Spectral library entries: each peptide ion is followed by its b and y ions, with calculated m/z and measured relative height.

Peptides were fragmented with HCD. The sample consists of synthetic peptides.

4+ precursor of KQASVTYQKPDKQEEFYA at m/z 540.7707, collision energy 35
253.118 100 y(2)
257.161 47 b(2)
308.177 16 b(6)^2+
328.198 26 b(3)
415.230 47 b(4)
453.738 5 b(8)^2+
501.604 5 b(13)^3+
514.298 100 b(5)
517.785 5 b(9)^2+
544.618 5 b(14)^3+
587.632 21 b(15)^3+
615.346 100 b(6)
623.825 21 b(11)^2+
636.655 26 b(16)^3+
687.872 21 b(12)^2+
751.902 11 b(13)^2+
778.409 42 b(7)
816.423 11 b(14)^2+
873.423 11 y(14)^2+
880.944 21 b(15)^2+
906.468 47 b(8)
954.479 16 b(16)^2+
1034.563 5 b(9)

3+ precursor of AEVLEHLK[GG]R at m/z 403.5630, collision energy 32
175.119 31 y(1)
201.087 59 b(2)
300.155 3 b(3)
334.204 95 y(4)^2+
398.725 28 y(5)^2+
417.257 44 y(2)
455.267 68 y(6)^2+
504.801 40 y(7)^2+
530.341 87 y(3)
569.322 8 y(8)^2+
667.400 96 y(4)
796.442 100 y(5)
909.526 36 y(6)

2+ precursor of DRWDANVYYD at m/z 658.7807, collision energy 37
134.045 9 y(1)
272.135 10 b(2)
297.108 52 y(2)
429.199 4 b(7)^2+
458.215 3 b(3)
460.171 2 y(3)
573.242 27 b(4)
644.279 15 b(5)
758.322 100 b(6)
857.390 71 b(7)
1020.453 39 b(8)

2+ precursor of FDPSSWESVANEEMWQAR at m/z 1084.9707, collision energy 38
175.119 41 y(1)
246.156 17 y(2)
263.103 11 b(2)
374.215 21 y(3)
534.219 6 b(5)
560.294 25 y(4)
691.334 40 y(5)
720.299 7 b(6)
820.377 36 y(6)
849.341 2 b(7)
949.420 22 y(7)
1063.463 47 y(8)
1134.500 100 y(9)
1233.568 34 y(10)
1320.600 72 y(11)
1449.643 36 y(12)
1635.722 8 y(13)
1722.754 5 y(14)

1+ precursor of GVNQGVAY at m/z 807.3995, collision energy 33
157.097 63 b(2)
182.081 11 y(1)
253.118 37 y(2)
271.140 97 b(3)
399.199 100 b(4)
456.220 91 b(5)
537.267 49 y(5)
555.289 42 b(6)
626.326 9 b(7)

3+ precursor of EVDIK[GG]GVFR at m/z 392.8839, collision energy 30
175.119 12 y(1)
229.118 4 b(2)
322.187 31 y(2)
344.145 3 b(3)
360.711 12 y(5)^2+
417.253 3 y(6)^2+
421.256 10 y(3)
478.277 100 y(4)
720.415 9 y(5)

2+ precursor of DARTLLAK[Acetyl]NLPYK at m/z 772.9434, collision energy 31
147.113 16 y(1)
310.176 15 y(2)
343.172 4 b(3)
407.229 100 y(3)
456.269 13 b(8)^2+
513.291 12 b(9)^2+
520.313 12 y(4)
557.304 5 b(5)
569.833 18 b(10)^2+
634.356 6 y(5)
670.388 17 b(6)
679.911 2 y(11)^2+
715.430 74 y(12)^2+
741.425 17 b(7)
804.461 9 y(6)
875.499 9 y(7)
911.531 18 b(8)
988.583 6 y(8)
1025.574 56 b(9)
1101.667 3 y(9)
1138.658 84 b(10)
1202.714 4 y(10)
1398.774 11 b(12)

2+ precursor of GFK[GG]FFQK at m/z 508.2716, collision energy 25
147.113 49 y(1)
205.097 23 b(2)
275.171 21 y(2)
406.227 60 y(5)^2+
422.240 31 y(3)
447.235 69 b(3)
479.761 86 y(6)^2+
569.308 100 y(4)
594.303 19 b(4)
741.372 17 b(5)
811.446 99 y(5)
869.430 24 b(6)
958.515 1 y(6)

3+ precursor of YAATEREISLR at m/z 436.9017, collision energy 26
175.119 3 y(1)
235.108 22 b(2)
306.145 1 b(3)
375.235 2 y(3)
387.235 2 y(6)^2+
451.756 3 y(7)^2+
502.280 15 y(8)^2+
537.799 100 y(9)^2+
573.317 67 y(10)^2+

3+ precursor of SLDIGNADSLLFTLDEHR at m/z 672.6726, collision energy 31
175.119 11 y(1)
201.123 88 b(2)
312.178 18 y(2)
316.150 90 b(3)
335.169 2 y(5)^2+
385.693 2 y(6)^2+
429.234 5 b(4)
441.220 18 y(3)
459.227 4 y(7)^2+
486.256 2 b(5)
515.769 5 y(8)^2+
556.247 25 y(4)
572.311 3 y(9)^2+
615.828 7 y(10)^2+
669.331 24 y(5)
671.336 6 b(7)
673.341 7 y(11)^2+
708.859 10 y(12)^2+
765.881 7 y(13)^2+
770.379 64 y(6)
786.363 7 b(8)
794.392 46 y(14)^2+
850.934 15 y(15)^2+
873.395 2 b(9)
908.447 28 y(16)^2+
917.448 100 y(7)
986.479 1 b(10)
1030.532 65 y(8)
1143.616 16 y(9)
1230.648 19 y(10)
1345.675 18 y(11)
1416.712 7 y(12)
1587.776 2 y(14)

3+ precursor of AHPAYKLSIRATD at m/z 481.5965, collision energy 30
134.045 1 y(1)
209.103 100 b(2)
377.193 3 b(4)
391.221 1 b(7)^2+
452.267 5 y(8)^2+
462.231 4 y(4)
533.798 10 y(9)^2+
540.257 4 b(5)
569.317 7 y(10)^2+
575.315 7 y(5)
617.843 97 y(11)^2+
662.347 37 y(6)
668.352 2 b(6)
775.431 28 y(7)
903.526 8 y(8)
1066.589 7 y(9)
1137.626 3 y(10)

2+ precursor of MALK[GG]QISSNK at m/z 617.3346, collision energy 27
147.113 67 y(1)
203.085 62 b(2)
261.156 28 y(2)
316.169 19 b(3)
348.188 33 y(3)
435.220 72 y(4)
459.754 15 y(7)^2+
516.296 100 y(8)^2+
548.304 41 y(5)
551.814 30 y(9)^2+
558.307 33 b(4)
676.362 69 y(6)
686.365 19 b(5)
799.449 31 b(6)
886.482 21 b(7)
918.500 92 y(7)
973.514 13 b(8)
1031.584 51 y(8)
1087.556 17 b(9)
1102.621 25 y(9)

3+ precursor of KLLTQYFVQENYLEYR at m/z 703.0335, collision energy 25
175.119 12 y(1)
242.186 3 b(2)
290.658 2 y(4)^2+
338.182 42 y(2)
355.270 14 b(3)
372.190 5 y(5)^2+
374.224 9 b(6)^2+
429.211 3 y(6)^2+
447.758 27 b(7)^2+
456.318 8 b(4)
467.225 61 y(3)
493.733 3 y(7)^2+
497.292 16 b(8)^2+
557.762 20 y(8)^2+
561.321 9 b(9)^2+
580.309 98 y(4)
584.377 26 b(5)
607.296 8 y(9)^2+
625.843 16 b(10)^2+
680.830 3 y(10)^2+
682.864 11 b(11)^2+
743.372 56 y(5)
747.440 81 b(6)
762.362 2 y(11)^2+
764.396 28 b(12)^2+
857.415 77 y(6)
894.508 100 b(7)
986.458 84 y(7)
993.577 76 b(8)
1114.516 67 y(8)
1121.635 22 b(9)
1213.585 15 y(9)
1250.678 8 b(10)
1360.653 3 y(10)
1364.721 7 b(11)
1527.784 2 b(12)